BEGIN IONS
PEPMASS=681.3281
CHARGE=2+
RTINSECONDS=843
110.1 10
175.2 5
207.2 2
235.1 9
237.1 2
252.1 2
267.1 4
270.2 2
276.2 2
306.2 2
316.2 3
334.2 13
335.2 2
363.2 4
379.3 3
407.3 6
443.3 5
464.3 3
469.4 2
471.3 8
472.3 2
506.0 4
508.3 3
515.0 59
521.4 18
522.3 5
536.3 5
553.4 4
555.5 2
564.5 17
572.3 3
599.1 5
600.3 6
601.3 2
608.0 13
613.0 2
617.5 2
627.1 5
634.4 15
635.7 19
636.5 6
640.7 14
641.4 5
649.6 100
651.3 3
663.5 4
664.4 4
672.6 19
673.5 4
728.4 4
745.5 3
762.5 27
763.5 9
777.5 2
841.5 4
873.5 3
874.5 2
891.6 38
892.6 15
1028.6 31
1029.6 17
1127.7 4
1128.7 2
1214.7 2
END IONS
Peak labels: 175.2: y(1)+ +R | 276.2: y(2)+ +T | 363.2: y(3)+ +S | 464.3: y(4)+ +T | 521.4: y(5)+ +G | 634.4: y(6)+ +L | 762.5: y(7)+ +Q | 891.6: y(8)+ +E | 1028.6: y(9)+ +H | 515.0: y(9)++ | 1127.7: y(10)+ +V | 564.5: y(10)++ | 608.0: y(11)++ +S | 235.1: b(2)+ +M(+15.99)S | 334.2: b(3)+ +V | 471.3: b(4)+ +H | 600.3: b(5)+ +E | 728.4: b(6)+ +Q | 841.5: b(7)+ +L | 745.5: y(7)-NH3+ | 873.5: y(8)-H2O+ | 316.2: b(3)-H2O+ | 207.2: a(2)+ | 306.2: a(3)+ | 443.3: a(4)+ | 572.3: a(5)+ | 672.6: prec-H2O++ | 110.1: imm H | 472.3: b(4)+ isotope | 522.3: y(5)+ isotope | 601.3: b(5)+ isotope | 763.5: y(7)+ isotope | 892.6: y(8)+ isotope | 1029.6: y(9)+ isotope | 1128.7: y(10)+ isotope
Potential peptides:
  M(+15.99)SVHEQLGTSTR	high
Modifications: oxidation on M1
Calculated mass: 1360.6405 Da
Precursor error: +0.8 ppm
Bonds covered: 11 of 11
Taxon: Toxoplasma gondii
Measured neutral mass: 1360.642 Da
Residues the ladder does not order: none

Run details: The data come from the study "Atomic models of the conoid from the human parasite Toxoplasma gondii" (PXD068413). Taxon: Toxoplasma gondii. Proteolysis: trypsin. The instrument in this experiment was Orbitrap Eclipse. Fragments were measured at unit resolution, so match them within 0.5 m/z.